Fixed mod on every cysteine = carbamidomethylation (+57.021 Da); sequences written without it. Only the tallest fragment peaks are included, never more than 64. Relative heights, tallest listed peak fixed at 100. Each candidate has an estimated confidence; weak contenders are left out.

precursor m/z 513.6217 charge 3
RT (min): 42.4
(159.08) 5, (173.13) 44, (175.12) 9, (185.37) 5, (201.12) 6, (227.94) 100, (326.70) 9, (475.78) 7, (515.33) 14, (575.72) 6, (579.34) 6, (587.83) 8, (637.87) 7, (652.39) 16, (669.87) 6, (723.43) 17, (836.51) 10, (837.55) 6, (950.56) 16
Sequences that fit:
1. SLM[Oxidation]QLNLAHNILR (99%)
Formula: C66H115N21O19S
Calculated mass: 1537.8399 Da
Precursor error: +2.2 ppm
Cleavages seen: 7 of 12
Ions assigned:
  173.13 a2
  175.12 y1
  201.12 b2
  326.70 y5++
  475.78 y8++
  515.33 y4
  587.83 y10-NH3++
  652.39 y5
  669.87 y11++
  723.43 y6
  836.51 y7
  950.56 y8

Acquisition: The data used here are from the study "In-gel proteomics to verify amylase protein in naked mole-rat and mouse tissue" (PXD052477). Species in the dataset: Mus musculus and Heterocephalus glaber. The sample: extract: in-gel tryptic digest. Peptides were generated by digestion with trypsin. Mass spectrometer Orbitrap Exploris 480, fragmentation HCD.